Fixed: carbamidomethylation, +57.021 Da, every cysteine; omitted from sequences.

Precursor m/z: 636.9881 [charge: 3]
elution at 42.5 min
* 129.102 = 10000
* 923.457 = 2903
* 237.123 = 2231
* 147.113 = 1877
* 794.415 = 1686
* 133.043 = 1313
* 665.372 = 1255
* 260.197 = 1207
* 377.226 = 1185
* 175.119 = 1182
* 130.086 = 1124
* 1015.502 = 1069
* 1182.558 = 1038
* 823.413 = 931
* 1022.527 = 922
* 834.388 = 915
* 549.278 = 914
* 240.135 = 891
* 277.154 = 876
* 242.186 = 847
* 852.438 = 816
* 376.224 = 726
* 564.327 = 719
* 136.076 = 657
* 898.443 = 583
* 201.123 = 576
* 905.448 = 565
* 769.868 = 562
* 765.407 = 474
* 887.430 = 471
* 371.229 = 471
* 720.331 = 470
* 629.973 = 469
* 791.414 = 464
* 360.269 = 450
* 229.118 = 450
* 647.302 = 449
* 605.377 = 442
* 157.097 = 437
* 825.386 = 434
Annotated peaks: 175.119 (y1+ +R) | 564.327 (y4+ +FNK) | 665.372 (y5+ +T) | 794.415 (y6+ +E) | 923.457 (y7+ +E) | 1022.527 (y8+ +V) | 1182.558 (y9+ +C) | 720.331 (y11++ +EQ) | 769.868 (y12++ +V) | 834.388 (y13++ +E) | 898.443 (y14++ +K) | 242.186 (b2+ +IK) | 371.229 (b3+ +E) | 887.430 (b7+) | 905.448 (y7-H2O+) | 647.302 (y10-NH3++) | 825.386 (y13-H2O++) | 133.043 (imm(C(cam)))
Candidates, best first:
1. IKEVEQCVEETFNKR: firm, 99%
Modifications: only the fixed ones; Formula: C81H133N23O28S; Theoretical neutral mass: 1907.9411 Da; Mass error: +0.7 ppm; Cleavages seen: 11 of 14; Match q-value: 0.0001; Measured neutral mass: 1907.942 Da; Residues whose order the peaks leave open: E5-Q6, F12-K14

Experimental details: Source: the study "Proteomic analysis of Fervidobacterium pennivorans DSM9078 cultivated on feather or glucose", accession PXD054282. The material is from Fervidobacterium pennivorans DSM 9078. The study asks which enzymes the thermophilic anaerobe Fervidobacterium pennivorans DSM 9078 uses to degrade chicken feather keratin. Cells were grown with feather or glucose as the sole carbon source, and both the cellular proteome and the exoproteome were analysed by label-free shotgun proteomics. Recorded for this sample: strain: DSM 9078; genome: CP003260. Enzyme: trypsin. Recorded on Orbitrap Exploris 480.